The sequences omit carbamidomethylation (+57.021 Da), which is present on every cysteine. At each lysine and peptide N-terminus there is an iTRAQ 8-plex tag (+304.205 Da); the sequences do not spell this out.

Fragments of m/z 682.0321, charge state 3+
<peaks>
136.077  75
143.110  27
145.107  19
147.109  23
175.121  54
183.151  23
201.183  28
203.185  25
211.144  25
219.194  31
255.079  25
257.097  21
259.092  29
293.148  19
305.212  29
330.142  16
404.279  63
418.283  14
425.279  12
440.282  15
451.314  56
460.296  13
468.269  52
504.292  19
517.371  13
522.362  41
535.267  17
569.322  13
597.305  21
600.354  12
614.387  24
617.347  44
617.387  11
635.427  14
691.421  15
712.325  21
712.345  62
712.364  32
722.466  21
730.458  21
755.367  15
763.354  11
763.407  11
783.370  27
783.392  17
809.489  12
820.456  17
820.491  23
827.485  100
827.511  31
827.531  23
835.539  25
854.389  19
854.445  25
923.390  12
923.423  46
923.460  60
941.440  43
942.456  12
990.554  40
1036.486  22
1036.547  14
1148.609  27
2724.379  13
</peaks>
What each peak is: 175.121 y1 | 730.458 y6 | 827.511 y7 | 990.554 y8 | 468.269 b1 | 712.345 b3 | 783.392 b4 | 941.440 b6 | 809.489 y7-H2O | 923.423 b6-H2O | 1036.547 b7-H2O | 440.282 a1 | 569.322 a2 | 425.279 int. PLIT | 136.077 immonium Y | 305.212 intact tag
Shortlist:
1. YEDAASIYPLITIDR 0.99
Modifications: only the fixed ones
Elemental formula: C86[13C]7H146N21[15N]O29
Calculated mass: 2043.0831 Da
Precursor mass error: -4.2 ppm
Explained intensity: 31%
Observed mass: 2043.074 Da
Stretches of unproven order: E2-D3, A5-S6, L10-D14

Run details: Sample: Arachis hypogaea. Conditions of this sample: run type: fraction series; material: shell; extract: high-pH reversed-phase peptide fraction; itraq channels: mixed treatment conditions. The protease here was trypsin. Instrument | TripleTOF 5600.